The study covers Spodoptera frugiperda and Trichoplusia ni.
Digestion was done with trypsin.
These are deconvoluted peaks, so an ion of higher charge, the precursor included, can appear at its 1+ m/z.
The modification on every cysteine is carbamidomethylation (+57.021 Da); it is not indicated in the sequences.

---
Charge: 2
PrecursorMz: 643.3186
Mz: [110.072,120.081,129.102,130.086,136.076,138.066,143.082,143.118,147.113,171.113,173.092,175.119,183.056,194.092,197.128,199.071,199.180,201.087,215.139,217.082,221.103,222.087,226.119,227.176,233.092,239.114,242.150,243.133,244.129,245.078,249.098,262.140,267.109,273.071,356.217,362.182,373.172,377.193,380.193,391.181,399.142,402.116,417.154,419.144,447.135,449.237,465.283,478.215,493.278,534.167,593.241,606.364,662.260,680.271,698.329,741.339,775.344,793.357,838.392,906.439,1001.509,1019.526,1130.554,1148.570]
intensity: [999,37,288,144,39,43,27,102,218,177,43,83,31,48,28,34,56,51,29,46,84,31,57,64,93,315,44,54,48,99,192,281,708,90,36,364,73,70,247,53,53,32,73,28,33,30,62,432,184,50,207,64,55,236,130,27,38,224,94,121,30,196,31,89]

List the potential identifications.
HELILSN[Deamidated]SEDK (99%)

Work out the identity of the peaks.
110.07 is imm(H), 267.11 is b2, 478.22 is y4, 362.18 is b3-H2O, 239.11 is a2, 129.10 is y1-H2O, 262.14 is y2, 380.19 is b3, 680.27 is y6, 793.36 is y7, 147.11 is y1, 593.24 is y5, 1019.53 is y9, 249.10 is b2-H2O, 493.28 is b4, 130.09 is y1-NH3, 906.44 is y8, 245.08 is ED internal, 1148.57 is y10, 373.17 is y3-H2O, 606.36 is b5, 227.18 is LI internal, 465.28 is a4, 199.18 is LI-CO internal, 662.26 is y6-H2O, 243.13 is EL internal, 391.18 is y3, 244.13 is y2-H2O, 217.08 is SE internal, 775.34 is y7-H2O, 356.22 is ELI internal, 199.07 is SE-H2O internal, 447.14 is N[Deamidated]SED internal, 1130.55 is y10-H2O, 1001.51 is y9-H2O, 215.14 is EL-CO internal, 419.14 is SN[Deamidated]SE internal

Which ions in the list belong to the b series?
b2, b3, b4 and b5.

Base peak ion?
You are looking at imm(H) at m/z 110.072, which corresponds to the immonium ion of histidine.

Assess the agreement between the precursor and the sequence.
The m/z calculates to 643.3172, so the error is +2.2 ppm.

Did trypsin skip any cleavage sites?
It has none.